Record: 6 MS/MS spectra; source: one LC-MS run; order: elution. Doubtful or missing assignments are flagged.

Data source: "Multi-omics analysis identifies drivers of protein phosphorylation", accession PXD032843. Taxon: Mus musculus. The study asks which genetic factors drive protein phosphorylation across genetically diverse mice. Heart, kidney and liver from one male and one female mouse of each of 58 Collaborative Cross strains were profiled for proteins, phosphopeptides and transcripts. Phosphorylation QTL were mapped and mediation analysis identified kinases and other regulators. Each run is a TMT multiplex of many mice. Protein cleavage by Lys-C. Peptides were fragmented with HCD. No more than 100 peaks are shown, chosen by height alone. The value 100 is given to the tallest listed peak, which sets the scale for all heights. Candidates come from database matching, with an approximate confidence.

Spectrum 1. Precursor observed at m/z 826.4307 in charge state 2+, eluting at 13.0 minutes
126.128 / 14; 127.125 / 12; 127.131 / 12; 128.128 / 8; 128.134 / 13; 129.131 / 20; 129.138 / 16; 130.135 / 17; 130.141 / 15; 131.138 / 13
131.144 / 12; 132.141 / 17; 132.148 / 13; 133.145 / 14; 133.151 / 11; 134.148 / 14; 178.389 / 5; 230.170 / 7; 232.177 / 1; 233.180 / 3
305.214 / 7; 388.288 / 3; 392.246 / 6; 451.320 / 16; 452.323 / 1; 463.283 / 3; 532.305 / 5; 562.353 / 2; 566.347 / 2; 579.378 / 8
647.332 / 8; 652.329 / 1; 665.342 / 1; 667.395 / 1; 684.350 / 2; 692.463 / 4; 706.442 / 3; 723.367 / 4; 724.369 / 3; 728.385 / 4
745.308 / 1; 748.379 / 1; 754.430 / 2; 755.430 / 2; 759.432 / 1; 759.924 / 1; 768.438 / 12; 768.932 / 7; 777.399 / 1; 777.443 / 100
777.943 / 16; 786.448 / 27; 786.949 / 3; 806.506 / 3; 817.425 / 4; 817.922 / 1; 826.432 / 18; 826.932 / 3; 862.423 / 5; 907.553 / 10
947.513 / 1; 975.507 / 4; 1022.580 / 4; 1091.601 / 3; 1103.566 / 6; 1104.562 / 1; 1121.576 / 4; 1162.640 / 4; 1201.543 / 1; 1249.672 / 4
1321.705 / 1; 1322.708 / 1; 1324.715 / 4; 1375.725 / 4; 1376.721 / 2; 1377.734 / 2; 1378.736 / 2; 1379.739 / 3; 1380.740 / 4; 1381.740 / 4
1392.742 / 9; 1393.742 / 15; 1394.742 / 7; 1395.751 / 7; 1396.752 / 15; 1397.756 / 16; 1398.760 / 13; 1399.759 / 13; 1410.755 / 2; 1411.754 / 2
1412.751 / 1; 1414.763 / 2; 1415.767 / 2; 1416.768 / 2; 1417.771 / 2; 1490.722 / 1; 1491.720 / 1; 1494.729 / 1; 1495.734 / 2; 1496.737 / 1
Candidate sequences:
1) [TMTpro]-SAS[Phospho]DTNLQK[TMTpro]: 99%
Protein match: Bridge-like lipid transfer protein family member 3B (Bltp3b, A2RSJ4)
Labelled peaks:
m/z 126.128: reporter
m/z 127.125: reporter
m/z 127.131: reporter
m/z 128.128: reporter
m/z 128.134: reporter
m/z 129.131: reporter
m/z 129.138: reporter
m/z 130.135: reporter
m/z 130.141: reporter
m/z 131.138: reporter
m/z 131.144: reporter
m/z 132.141: reporter
m/z 132.148: reporter
m/z 133.145: reporter
m/z 133.151: reporter
m/z 134.148: reporter
m/z 305.214: intact tag
m/z 392.246: b1
m/z 451.320: y1
m/z 452.323: y1 isotope
m/z 463.283: b2
m/z 532.305: b3-H3PO4
m/z 562.353: y2-NH3
m/z 579.378: y2
m/z 647.332: b4-H3PO4
m/z 692.463: y3
m/z 745.308: b4
m/z 748.379: b5-H3PO4
m/z 777.443: prec-H3PO4^2+
m/z 777.943: prec-H3PO4^2+ isotope
m/z 806.506: y4
m/z 817.425: prec-H2O^2+
m/z 817.922: prec-H2O^2+ isotope
m/z 826.432: prec^2+
m/z 826.932: prec^2+ isotope
m/z 862.423: b6-H3PO4
m/z 907.553: y5
m/z 975.507: b7-H3PO4
m/z 1022.580: y6
m/z 1091.601: y7-H3PO4
m/z 1103.566: b8-H3PO4
m/z 1104.562: b8-H3PO4 isotope
m/z 1162.640: y8-H3PO4
m/z 1201.543: b8

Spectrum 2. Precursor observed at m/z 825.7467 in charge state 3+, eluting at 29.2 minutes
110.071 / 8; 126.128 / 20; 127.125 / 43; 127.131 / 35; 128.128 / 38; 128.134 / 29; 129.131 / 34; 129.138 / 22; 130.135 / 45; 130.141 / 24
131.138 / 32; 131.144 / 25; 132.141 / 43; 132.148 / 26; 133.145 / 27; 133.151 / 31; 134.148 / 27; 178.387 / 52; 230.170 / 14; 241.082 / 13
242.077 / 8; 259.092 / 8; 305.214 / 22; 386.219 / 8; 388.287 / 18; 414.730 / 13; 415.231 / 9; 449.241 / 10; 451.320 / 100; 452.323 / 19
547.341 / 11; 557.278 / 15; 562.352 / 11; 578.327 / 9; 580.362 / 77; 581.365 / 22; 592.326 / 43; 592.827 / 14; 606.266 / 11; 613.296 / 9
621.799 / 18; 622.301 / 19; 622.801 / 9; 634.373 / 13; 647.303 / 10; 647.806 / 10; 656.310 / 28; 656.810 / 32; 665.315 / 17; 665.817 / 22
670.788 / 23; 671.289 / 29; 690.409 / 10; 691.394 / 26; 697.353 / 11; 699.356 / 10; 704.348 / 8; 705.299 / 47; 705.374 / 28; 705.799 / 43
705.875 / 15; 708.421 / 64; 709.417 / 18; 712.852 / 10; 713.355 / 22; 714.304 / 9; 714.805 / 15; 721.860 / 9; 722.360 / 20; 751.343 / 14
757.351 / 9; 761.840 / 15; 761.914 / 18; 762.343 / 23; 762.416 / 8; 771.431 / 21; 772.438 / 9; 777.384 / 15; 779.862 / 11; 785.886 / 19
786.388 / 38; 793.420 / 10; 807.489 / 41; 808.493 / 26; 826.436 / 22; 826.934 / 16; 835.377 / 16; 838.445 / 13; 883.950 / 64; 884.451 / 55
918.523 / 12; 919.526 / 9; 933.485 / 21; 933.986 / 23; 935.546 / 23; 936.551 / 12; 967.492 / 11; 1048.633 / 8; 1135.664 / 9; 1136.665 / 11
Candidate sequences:
1) [TMTpro]-LESHGS[Phospho]SEESLQVQEK[TMTpro]: 85%
2) [TMTpro]-LESHGSS[Phospho]EESLQVQEK[TMTpro]: 15%
Protein match: Versican core protein (Vcan, Q62059)
Labelled peaks, assuming the first:
m/z 110.071: immonium H
m/z 126.128: reporter
m/z 127.125: reporter
m/z 127.131: reporter
m/z 128.128: reporter
m/z 128.134: reporter
m/z 129.131: reporter
m/z 129.138: reporter
m/z 130.135: reporter
m/z 130.141: reporter
m/z 131.138: reporter
m/z 131.144: reporter
m/z 132.141: reporter
m/z 132.148: reporter
m/z 133.145: reporter
m/z 133.151: reporter
m/z 134.148: reporter
m/z 241.082: int EE-H2O
m/z 259.092: int EE
m/z 305.214: intact tag
m/z 386.219: b4^2+
m/z 414.730: b5^2+
m/z 415.231: b5^2+ isotope
m/z 449.241: b6-H3PO4^2+
m/z 451.320: y1
m/z 452.323: y1 isotope
m/z 547.341: b2
m/z 557.278: b8-H3PO4^2+
m/z 562.352: y2-H2O
m/z 580.362: y2
m/z 581.365: y2 isotope
m/z 606.266: b8^2+
m/z 621.799: b9-H3PO4^2+
m/z 622.301: b9-H3PO4^2+ isotope
m/z 622.801: b9-H3PO4^2+ 2nd isotope
m/z 634.373: b3
m/z 665.315: b10-H3PO4^2+
m/z 665.817: b10-H3PO4^2+ isotope
m/z 670.788: b9^2+
m/z 671.289: b9^2+ isotope
m/z 690.409: y3-H2O
m/z 691.394: y3-NH3
m/z 705.299: b10-H2O^2+
m/z 705.799: b10-H2O^2+ isotope
m/z 708.421: y3
m/z 709.417: y3 isotope
m/z 714.304: b10^2+
m/z 714.805: b10^2+ isotope
m/z 721.860: b11-H3PO4^2+
m/z 761.840: b11-H2O^2+
m/z 762.343: b11-H2O^2+ isotope
m/z 771.431: b4
m/z 772.438: b4 isotope
m/z 785.886: b12-H3PO4^2+
m/z 807.489: y4
m/z 808.493: y4 isotope
m/z 918.523: y5-NH3
m/z 919.526: y5-NH3 isotope
m/z 935.546: y5
m/z 936.551: y5 isotope
m/z 1048.633: y6
m/z 1135.664: y7
m/z 1136.665: y7 isotope

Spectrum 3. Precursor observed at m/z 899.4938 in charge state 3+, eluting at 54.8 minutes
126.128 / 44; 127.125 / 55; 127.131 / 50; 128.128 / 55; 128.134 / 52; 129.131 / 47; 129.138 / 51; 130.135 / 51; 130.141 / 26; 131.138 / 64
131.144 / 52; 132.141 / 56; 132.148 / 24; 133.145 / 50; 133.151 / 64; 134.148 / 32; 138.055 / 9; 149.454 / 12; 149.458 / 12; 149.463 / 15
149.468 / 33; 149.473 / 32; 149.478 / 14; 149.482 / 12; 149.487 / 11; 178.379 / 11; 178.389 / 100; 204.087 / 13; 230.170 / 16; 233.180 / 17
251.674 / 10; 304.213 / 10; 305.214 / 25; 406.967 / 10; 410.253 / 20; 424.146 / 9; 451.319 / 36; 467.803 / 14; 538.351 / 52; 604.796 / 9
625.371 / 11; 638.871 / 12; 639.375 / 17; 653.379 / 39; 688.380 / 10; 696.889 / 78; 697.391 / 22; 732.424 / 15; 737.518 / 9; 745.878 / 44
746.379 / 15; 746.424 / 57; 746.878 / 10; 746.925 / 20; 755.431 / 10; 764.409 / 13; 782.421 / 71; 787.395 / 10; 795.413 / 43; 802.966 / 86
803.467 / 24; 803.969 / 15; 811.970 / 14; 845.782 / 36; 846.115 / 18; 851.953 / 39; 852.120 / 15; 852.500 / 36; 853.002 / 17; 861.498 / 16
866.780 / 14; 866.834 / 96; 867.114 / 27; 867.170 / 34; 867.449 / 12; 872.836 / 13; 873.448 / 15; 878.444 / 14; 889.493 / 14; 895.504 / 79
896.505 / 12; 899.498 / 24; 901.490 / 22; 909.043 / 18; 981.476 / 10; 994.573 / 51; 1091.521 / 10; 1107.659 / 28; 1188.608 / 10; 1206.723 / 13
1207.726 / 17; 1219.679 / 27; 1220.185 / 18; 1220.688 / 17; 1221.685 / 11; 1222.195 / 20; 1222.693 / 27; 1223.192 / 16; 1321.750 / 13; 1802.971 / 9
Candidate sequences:
1) [TMTpro]-K[TMTpro]QS[Phospho]QSQDVLVLEDSK[TMTpro]: 90%
2) [TMTpro]-K[TMTpro]QSQS[Phospho]QDVLVLEDSK[TMTpro]: 5%
Protein match: ATP-binding cassette sub-family C member 2 (Abcc2, Q8VI47)
Labelled peaks, assuming the first:
m/z 126.128: reporter
m/z 127.125: reporter
m/z 127.131: reporter
m/z 128.128: reporter
m/z 128.134: reporter
m/z 129.131: reporter
m/z 129.138: reporter
m/z 130.135: reporter
m/z 130.141: reporter
m/z 131.138: reporter
m/z 131.144: reporter
m/z 132.141: reporter
m/z 132.148: reporter
m/z 133.145: reporter
m/z 133.151: reporter
m/z 134.148: reporter
m/z 305.214: intact tag
m/z 451.319: y1
m/z 467.803: b3-H3PO4^2+
m/z 538.351: y2
m/z 639.375: b6-H3PO4^2+
m/z 653.379: y3
m/z 696.889: b7-H3PO4^2+
m/z 697.391: b7-H3PO4^2+ isotope
m/z 737.518: b1
m/z 745.878: b7^2+
m/z 746.379: b7^2+ isotope
m/z 746.424: b8-H3PO4^2+
m/z 746.878: b7^2+ 2nd isotope
m/z 746.925: b8-H3PO4^2+ isotope
m/z 764.409: y4-H2O
m/z 782.421: y4
m/z 795.413: b8^2+
m/z 802.966: b9-H3PO4^2+
m/z 803.467: b9-H3PO4^2+ isotope
m/z 803.969: b9-H3PO4^2+ 2nd isotope
m/z 851.953: b9^2+
m/z 852.500: b10-H3PO4^2+
m/z 853.002: b10-H3PO4^2+ isotope
m/z 866.834: prec-H3PO4^3+
m/z 867.170: prec-H3PO4^3+ isotope
m/z 895.504: y5
m/z 896.505: y5 isotope
m/z 899.498: prec^3+
m/z 901.490: b10^2+
m/z 909.043: b11-H3PO4^2+
m/z 994.573: y6
m/z 1107.659: y7
m/z 1206.723: y8
m/z 1207.726: y8 isotope
m/z 1321.750: y9

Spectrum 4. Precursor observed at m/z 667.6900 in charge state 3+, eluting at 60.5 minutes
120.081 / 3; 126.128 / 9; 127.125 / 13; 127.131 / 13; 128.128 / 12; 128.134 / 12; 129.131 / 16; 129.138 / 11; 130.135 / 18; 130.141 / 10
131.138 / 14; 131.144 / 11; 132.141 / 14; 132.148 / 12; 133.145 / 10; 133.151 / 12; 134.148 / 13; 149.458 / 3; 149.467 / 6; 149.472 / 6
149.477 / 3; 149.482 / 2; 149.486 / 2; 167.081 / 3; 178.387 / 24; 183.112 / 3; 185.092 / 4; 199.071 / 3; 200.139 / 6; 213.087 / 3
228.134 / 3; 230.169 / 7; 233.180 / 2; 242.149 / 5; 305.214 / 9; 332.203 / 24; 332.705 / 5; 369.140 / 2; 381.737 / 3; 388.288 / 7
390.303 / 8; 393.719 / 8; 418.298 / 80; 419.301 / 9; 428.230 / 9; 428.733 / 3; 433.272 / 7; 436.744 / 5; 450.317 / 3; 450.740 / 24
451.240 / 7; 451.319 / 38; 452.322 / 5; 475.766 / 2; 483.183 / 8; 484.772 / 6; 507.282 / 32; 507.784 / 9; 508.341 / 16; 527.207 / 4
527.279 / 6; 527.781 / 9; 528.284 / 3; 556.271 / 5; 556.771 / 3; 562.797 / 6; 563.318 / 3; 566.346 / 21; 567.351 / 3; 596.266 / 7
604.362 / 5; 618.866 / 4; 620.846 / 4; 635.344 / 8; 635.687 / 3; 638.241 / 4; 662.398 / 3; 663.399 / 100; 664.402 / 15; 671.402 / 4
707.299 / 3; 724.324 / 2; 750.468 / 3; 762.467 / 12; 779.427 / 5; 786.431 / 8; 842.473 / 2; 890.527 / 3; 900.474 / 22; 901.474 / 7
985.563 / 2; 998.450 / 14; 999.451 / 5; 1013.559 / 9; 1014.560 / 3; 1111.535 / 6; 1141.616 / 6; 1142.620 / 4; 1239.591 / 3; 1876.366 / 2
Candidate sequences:
1) [TMTpro]-LPS[Phospho]SDNLQVPDK[TMTpro]: 50%
2) [TMTpro]-LPSS[Phospho]DNLQVPDK[TMTpro]: 50%
Protein match: Muscarinic acetylcholine receptor M3 (Chrm3, Q9ERZ3)
Labelled peaks, assuming the first:
m/z 126.128: reporter
m/z 127.125: reporter
m/z 127.131: reporter
m/z 128.128: reporter
m/z 128.134: reporter
m/z 129.131: reporter
m/z 129.138: reporter
m/z 130.135: reporter
m/z 130.141: reporter
m/z 131.138: reporter
m/z 131.144: reporter
m/z 132.141: reporter
m/z 132.148: reporter
m/z 133.145: reporter
m/z 133.151: reporter
m/z 134.148: reporter
m/z 185.092: int PD-CO
m/z 200.139: int NL-CO
m/z 213.087: int PD
m/z 228.134: int NL
m/z 242.149: int LQ
m/z 305.214: intact tag
m/z 332.203: y3^2+
m/z 332.705: y3^2+ isotope
m/z 381.737: y4^2+
m/z 390.303: a1
m/z 418.298: b1
m/z 419.301: b1 isotope
m/z 451.319: y1
m/z 452.322: y1 isotope
m/z 566.346: y2
m/z 567.351: y2 isotope
m/z 663.399: y3
m/z 664.402: y3 isotope
m/z 671.402: b4-H3PO4
m/z 762.467: y4
m/z 786.431: b5-H3PO4
m/z 890.527: y5
m/z 900.474: b6-H3PO4
m/z 901.474: b6-H3PO4 isotope
m/z 998.450: b6
m/z 999.451: b6 isotope
m/z 1013.559: b7-H3PO4
m/z 1014.560: b7-H3PO4 isotope
m/z 1111.535: b7
m/z 1141.616: b8-H3PO4
m/z 1142.620: b8-H3PO4 isotope
m/z 1239.591: b8

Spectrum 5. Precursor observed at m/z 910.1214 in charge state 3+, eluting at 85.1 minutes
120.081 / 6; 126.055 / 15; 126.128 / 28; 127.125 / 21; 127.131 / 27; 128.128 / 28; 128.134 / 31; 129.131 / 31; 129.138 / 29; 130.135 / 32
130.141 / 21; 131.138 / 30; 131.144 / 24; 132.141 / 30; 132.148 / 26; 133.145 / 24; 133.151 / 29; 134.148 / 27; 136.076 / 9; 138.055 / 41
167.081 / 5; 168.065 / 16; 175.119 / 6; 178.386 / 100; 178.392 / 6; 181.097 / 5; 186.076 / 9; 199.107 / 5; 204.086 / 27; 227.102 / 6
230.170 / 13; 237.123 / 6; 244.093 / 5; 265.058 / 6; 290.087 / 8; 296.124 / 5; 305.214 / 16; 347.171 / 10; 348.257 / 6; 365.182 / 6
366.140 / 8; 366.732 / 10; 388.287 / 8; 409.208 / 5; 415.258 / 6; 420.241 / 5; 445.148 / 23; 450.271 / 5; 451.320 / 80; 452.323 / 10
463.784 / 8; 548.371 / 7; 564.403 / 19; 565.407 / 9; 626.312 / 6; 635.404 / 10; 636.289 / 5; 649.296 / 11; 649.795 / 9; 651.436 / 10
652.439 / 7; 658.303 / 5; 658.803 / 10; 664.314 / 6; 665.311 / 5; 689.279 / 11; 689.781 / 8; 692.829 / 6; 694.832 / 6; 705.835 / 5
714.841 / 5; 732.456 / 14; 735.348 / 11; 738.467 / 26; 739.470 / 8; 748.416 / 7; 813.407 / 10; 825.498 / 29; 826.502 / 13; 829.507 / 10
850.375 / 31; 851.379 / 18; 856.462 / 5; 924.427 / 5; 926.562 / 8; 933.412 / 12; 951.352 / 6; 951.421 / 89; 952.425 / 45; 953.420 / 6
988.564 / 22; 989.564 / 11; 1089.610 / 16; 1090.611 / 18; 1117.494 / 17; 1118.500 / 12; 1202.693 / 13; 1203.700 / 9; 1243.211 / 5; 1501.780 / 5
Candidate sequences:
1) [TMTpro]-DEDADTPS[Phospho]PTLLTYSSSLK[TMTpro]: 90%
Protein match: Ladinin-1 (Lad1, P57016)
Labelled peaks:
m/z 126.128: reporter
m/z 127.125: reporter
m/z 127.131: reporter
m/z 128.128: reporter
m/z 128.134: reporter
m/z 129.131: reporter
m/z 129.138: reporter
m/z 130.135: reporter
m/z 130.141: reporter
m/z 131.138: reporter
m/z 131.144: reporter
m/z 132.141: reporter
m/z 132.148: reporter
m/z 133.145: reporter
m/z 133.151: reporter
m/z 134.148: reporter
m/z 136.076: immonium Y
m/z 305.214: intact tag
m/z 420.241: b1
m/z 451.320: y1
m/z 452.323: y1 isotope
m/z 564.403: y2
m/z 565.407: y2 isotope
m/z 651.436: y3
m/z 652.439: y3 isotope
m/z 664.314: b3
m/z 665.311: b3 isotope
m/z 735.348: b4
m/z 738.467: y4
m/z 739.470: y4 isotope
m/z 825.498: y5
m/z 826.502: y5 isotope
m/z 850.375: b5
m/z 851.379: b5 isotope
m/z 933.412: b6-H2O
m/z 951.421: b6
m/z 952.425: b6 isotope
m/z 953.420: b6 2nd isotope
m/z 988.564: y6
m/z 989.564: y6 isotope
m/z 1089.610: y7
m/z 1090.611: y7 isotope
m/z 1117.494: b8-H3PO4
m/z 1118.500: b8-H3PO4 isotope
m/z 1202.693: y8
m/z 1203.700: y8 isotope

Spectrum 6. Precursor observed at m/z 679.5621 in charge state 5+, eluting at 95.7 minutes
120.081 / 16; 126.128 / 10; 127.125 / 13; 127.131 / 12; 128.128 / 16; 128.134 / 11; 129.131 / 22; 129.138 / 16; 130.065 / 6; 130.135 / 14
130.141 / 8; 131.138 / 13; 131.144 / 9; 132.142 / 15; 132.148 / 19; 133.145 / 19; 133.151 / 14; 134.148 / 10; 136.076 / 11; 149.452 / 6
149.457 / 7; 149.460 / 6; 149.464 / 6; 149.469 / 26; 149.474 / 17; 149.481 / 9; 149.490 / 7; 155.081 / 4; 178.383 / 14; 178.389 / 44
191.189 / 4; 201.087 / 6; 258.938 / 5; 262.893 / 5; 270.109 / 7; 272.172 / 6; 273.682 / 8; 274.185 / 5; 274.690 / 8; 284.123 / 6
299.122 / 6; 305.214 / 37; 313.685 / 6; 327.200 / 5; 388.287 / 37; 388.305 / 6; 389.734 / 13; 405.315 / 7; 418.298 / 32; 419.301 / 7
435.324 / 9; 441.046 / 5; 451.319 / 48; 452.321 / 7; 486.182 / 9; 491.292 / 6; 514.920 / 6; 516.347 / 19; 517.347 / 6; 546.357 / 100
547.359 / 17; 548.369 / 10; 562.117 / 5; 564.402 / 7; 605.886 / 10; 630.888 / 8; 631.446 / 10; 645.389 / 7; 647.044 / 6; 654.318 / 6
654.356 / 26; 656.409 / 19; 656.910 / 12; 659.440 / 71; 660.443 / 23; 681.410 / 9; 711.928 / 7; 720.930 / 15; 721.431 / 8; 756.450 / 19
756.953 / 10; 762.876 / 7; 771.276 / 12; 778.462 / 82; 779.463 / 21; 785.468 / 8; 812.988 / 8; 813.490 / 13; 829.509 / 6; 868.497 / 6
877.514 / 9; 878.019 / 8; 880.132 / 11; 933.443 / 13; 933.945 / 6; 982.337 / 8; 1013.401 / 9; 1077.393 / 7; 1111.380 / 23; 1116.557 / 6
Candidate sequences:
1) [TMTpro]-LQIPGDT[Phospho]DSSEIELAETK[TMTpro]PTEK[TMTpro]: 35%
2) [TMTpro]-LQIPGDTDS[Phospho]SEIELAETK[TMTpro]PTEK[TMTpro]: 35%
3) [TMTpro]-LQIPGDTDSS[Phospho]EIELAETK[TMTpro]PTEK[TMTpro]: 30%
Protein match: Solute carrier organic anion transporter family member 1A6 (Slco1a6, Q99J94)
Labelled peaks, assuming the first:
m/z 126.128: reporter
m/z 127.125: reporter
m/z 127.131: reporter
m/z 128.128: reporter
m/z 128.134: reporter
m/z 129.131: reporter
m/z 129.138: reporter
m/z 130.135: reporter
m/z 130.141: reporter
m/z 131.138: reporter
m/z 131.144: reporter
m/z 132.142: reporter
m/z 132.148: reporter
m/z 133.145: reporter
m/z 133.151: reporter
m/z 134.148: reporter
m/z 155.081: int PG
m/z 201.087: int AE
m/z 270.109: int PGD
m/z 305.214: intact tag
m/z 389.734: y4^2+
m/z 418.298: b1
m/z 419.301: b1 isotope
m/z 451.319: y1
m/z 452.321: y1 isotope
m/z 546.357: b2
m/z 547.359: b2 isotope
m/z 548.369: b2 2nd isotope
m/z 605.886: y5^2+
m/z 631.446: a3
m/z 656.409: y6^2+
m/z 656.910: y6^2+ isotope
m/z 659.440: b3
m/z 660.443: b3 isotope
m/z 681.410: y3
m/z 711.928: y7-H2O^2+
m/z 720.930: y7^2+
m/z 721.431: y7^2+ isotope
m/z 756.450: y8^2+
m/z 756.953: y8^2+ isotope
m/z 778.462: y4
m/z 779.463: y4 isotope
m/z 812.988: y9^2+
m/z 813.490: y9^2+ isotope
m/z 877.514: y10^2+
m/z 878.019: y10^2+ isotope